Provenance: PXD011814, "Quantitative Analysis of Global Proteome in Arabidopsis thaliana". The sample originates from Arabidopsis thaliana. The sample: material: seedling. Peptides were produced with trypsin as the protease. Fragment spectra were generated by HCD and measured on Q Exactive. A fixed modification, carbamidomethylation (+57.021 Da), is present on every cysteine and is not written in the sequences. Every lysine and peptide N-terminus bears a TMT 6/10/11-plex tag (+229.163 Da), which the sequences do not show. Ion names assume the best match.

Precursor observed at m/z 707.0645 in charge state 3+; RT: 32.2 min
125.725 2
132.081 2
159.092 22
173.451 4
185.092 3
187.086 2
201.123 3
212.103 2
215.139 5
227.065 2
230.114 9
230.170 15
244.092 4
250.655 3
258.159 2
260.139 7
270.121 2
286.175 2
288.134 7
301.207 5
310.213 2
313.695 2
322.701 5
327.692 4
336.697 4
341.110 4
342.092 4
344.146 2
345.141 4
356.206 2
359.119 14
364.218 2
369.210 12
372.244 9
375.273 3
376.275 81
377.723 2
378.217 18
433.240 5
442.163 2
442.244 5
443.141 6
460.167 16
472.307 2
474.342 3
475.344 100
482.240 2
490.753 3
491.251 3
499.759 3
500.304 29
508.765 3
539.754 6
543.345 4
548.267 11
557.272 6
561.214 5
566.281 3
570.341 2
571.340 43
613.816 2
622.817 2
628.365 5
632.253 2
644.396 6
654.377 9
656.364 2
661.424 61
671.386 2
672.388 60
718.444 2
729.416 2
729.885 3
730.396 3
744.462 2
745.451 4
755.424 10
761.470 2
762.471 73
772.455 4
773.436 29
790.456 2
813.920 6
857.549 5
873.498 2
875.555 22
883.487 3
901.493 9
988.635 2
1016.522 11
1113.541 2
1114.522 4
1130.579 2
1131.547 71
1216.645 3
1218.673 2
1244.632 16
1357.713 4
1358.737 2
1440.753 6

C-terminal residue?
Lysine [K].

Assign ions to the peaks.
376.28 -> y1; 475.34 -> y2; 661.42 -> y3; 762.47 -> y4; 875.56 -> y5; 988.64 -> y6; 301.21 -> b1; 372.24 -> b2; 500.30 -> b3; 571.34 -> b4; 672.39 -> b5; 773.44 -> b6; 901.49 -> b7; 1016.52 -> b8; 1131.55 -> b9; 1244.63 -> b10; 1357.71 -> b11; 644.40 -> y3-NH3; 322.70 -> y3-NH3++; 744.46 -> y4-H2O; 745.45 -> y4-NH3; 857.55 -> y5-H2O; 654.38 -> b5-H2O; 755.42 -> b6-H2O; 883.49 -> b7-H2O; 1113.54 -> b9-H2O; 1114.52 -> b9-NH3; 1440.75 -> b12-H2O; 472.31 -> a3; 543.35 -> a4; 873.50 -> a7; 212.10 -> int TQ-H2O; 215.14 -> int LT; 230.11 -> int TQ; 244.09 -> int QD; 260.14 -> int TW-CO; 270.12 -> int TW-H2O; 288.13 -> int TW; 344.15 -> int DDL; 345.14 -> int TQD; 359.12 -> int QDD; 460.17 -> int TQDD; 159.09 -> imm W; 230.17 -> whole tag

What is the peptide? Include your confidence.
1. AAQATTQDDLLTWVK (very strong, 99%)

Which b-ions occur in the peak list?
b1, b2, b3, b4, b5, b6, b7, b8, b9, b10 and b11.

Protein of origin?
Probable lactoylglutathione lyase, chloroplastic (At1g67280, Q8W593), residues 69 to 83 (other genes whose proteins hold it: 1).

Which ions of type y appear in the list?
y1, y2, y3, y4, y5 and y6.